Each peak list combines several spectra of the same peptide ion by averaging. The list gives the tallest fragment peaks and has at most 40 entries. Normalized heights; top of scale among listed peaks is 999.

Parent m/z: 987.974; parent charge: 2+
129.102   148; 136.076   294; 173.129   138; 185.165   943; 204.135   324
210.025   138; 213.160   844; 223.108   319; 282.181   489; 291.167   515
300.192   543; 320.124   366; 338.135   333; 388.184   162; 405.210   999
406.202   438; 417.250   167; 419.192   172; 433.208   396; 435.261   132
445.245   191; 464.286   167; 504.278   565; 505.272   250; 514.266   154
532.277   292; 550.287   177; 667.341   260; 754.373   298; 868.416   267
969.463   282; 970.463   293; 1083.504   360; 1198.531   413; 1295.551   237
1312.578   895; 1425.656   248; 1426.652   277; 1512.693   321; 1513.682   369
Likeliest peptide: IVSYSINDNTNSYVNSGK
Certainty: very strong, 99%
Mods: none | Monoisotopic mass: 1973.9330 Da | Bonds covered: 15 of 17
Assignments: y1-H2O 129.102 | Imm-Y 136.076 | a2 185.165 | y2 204.135 | b2 213.160 | b3-H2O 282.181 | y3 291.167 | b3 300.192 | int. SYS-H2O 320.124 | int. SYS 338.135 | y4-NH3 388.184 | y4 405.210 | b4-H2O 445.245 | y5 504.278 | b5-H2O 532.277 | b5 550.287 | y6 667.341 | y7 754.373 | y8 868.416 | y9 969.463 | y9 isotope 970.463 | y10 1083.504 | y11 1198.531 | y12-NH3 1295.551 | y12 1312.578 | y13 1425.656 | y13 isotope 1426.652 | y14 1512.693 | y14 isotope 1513.682

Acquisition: Sample organism: Escherichia coli. Fragmentation by HCD.